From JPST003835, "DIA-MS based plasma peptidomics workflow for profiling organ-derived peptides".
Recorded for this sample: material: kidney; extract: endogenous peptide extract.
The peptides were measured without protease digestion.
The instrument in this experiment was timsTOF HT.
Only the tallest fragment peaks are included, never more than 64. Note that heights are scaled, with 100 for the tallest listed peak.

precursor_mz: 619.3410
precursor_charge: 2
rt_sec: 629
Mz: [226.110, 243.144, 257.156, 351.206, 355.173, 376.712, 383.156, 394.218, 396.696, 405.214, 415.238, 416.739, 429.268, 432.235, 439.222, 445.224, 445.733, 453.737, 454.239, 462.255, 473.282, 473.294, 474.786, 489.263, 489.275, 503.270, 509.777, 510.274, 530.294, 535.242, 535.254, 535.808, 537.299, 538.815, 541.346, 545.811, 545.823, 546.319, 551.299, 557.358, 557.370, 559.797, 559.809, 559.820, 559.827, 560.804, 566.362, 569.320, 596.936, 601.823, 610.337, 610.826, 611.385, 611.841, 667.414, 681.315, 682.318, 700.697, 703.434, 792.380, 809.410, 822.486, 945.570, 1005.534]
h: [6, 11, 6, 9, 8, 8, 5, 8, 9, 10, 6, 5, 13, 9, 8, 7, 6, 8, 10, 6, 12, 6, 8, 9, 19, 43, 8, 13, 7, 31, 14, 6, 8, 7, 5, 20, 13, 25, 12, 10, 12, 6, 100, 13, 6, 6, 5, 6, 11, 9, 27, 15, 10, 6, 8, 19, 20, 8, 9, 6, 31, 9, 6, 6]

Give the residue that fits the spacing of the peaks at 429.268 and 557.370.
Between the peaks lies a gap of 128.102, matching lysine (K), for which the residue mass is 128.095.

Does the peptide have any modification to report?
Yes, record acetylation on the N-terminus.

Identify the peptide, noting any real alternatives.
(+42.01)-MNKHQKPVLT
Posterior probability: 99%
Next best: -

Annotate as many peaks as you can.
243.144: int(NK); 394.218: int(KHQ); 396.696: b6-NH3++; 405.214: b6++; 429.268: y4; 445.224: b7-NH3++; 453.737: b7++; 503.270: b8++; 535.242: b4-H2O; 551.299: b9-NH3++; 557.370: y5; 559.809: b9++; 610.337: parent-H2O++; 610.826: parent-NH3++; 667.414: y6-H2O; 681.315: b5; 792.380: b6-NH3; 809.410: b6; 822.486: y7; 1005.534: b8

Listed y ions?
y4, y5 and y7.

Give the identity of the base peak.
m/z 559.809 corresponds to b9++, i.e. the first 9 residues (MNKHQKPVL), charge 2+.

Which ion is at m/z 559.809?
The peak at m/z 559.809 is assigned to b9++, which represents the first 9 residues (MNKHQKPVL), charge 2+.